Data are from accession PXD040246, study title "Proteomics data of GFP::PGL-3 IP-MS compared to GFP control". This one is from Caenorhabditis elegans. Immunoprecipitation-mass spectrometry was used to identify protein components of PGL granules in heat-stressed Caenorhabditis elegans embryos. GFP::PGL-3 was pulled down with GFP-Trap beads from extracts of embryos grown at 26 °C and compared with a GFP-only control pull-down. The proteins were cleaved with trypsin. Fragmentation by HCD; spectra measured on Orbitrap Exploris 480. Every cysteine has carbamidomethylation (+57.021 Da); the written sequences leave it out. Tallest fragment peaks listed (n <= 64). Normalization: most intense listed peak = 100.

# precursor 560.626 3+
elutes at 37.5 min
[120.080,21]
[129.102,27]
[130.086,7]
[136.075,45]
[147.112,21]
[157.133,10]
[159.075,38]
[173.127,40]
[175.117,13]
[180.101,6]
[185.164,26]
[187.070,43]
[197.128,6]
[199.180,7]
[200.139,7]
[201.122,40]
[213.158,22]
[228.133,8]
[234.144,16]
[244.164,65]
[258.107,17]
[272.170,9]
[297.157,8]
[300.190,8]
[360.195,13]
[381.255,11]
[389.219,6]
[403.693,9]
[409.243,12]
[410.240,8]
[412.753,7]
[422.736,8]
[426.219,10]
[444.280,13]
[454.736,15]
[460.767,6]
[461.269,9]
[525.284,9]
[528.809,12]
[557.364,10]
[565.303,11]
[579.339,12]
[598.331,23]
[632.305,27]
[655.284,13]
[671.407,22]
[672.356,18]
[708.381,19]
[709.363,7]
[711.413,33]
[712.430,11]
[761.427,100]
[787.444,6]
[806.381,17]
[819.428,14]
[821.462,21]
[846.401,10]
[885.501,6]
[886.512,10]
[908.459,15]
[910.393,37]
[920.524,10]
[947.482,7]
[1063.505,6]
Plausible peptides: {"KLM(+15.99)QDYDVNISIPK": "firm"}
Mods: oxidation on M3 | Molecular formula: C74H122N18O24S | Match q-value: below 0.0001 | Protein's organism: Caenorhabditis elegans | Stretches of unproven order: K1-M3, Q4-D5, S11-I12
Fragment assignments:
[120.080,21] ?
[129.102,27] y1-H2O
[130.086,7] y1-NH3
[136.075,45] imm Y
[147.112,21] y1
[157.133,10] ?
[159.075,38] ?
[173.127,40] ?
[175.117,13] ?
[180.101,6] ?
[185.164,26] ?
[187.070,43] ?
[197.128,6] ?
[199.180,7] ?
[200.139,7] ?
[201.122,40] ?
[213.158,22] ?
[228.133,8] ?
[234.144,16] ?
[244.164,65] y2
[258.107,17] ?
[272.170,9] ?
[297.157,8] ?
[300.190,8] ?
[360.195,13] ?
[381.255,11] ?
[389.219,6] b3
[403.693,9] ?
[409.243,12] ?
[410.240,8] ?
[412.753,7] ?
[422.736,8] ?
[426.219,10] ?
[444.280,13] y4
[454.736,15] ?
[460.767,6] ?
[461.269,9] ?
[525.284,9] ?
[528.809,12] ?
[557.364,10] y5
[565.303,11] ?
[579.339,12] ?
[598.331,23] ?
[632.305,27] b5
[655.284,13] ?
[671.407,22] y6
[672.356,18] ?
[708.381,19] ?
[709.363,7] ?
[711.413,33] ?
[712.430,11] ?
[761.427,100] ?
[787.444,6] ?
[806.381,17] ?
[819.428,14] ?
[821.462,21] ?
[846.401,10] b7-CH4SO
[885.501,6] y8
[886.512,10] ?
[908.459,15] ?
[910.393,37] b7
[920.524,10] ?
[947.482,7] ?
[1063.505,6] ?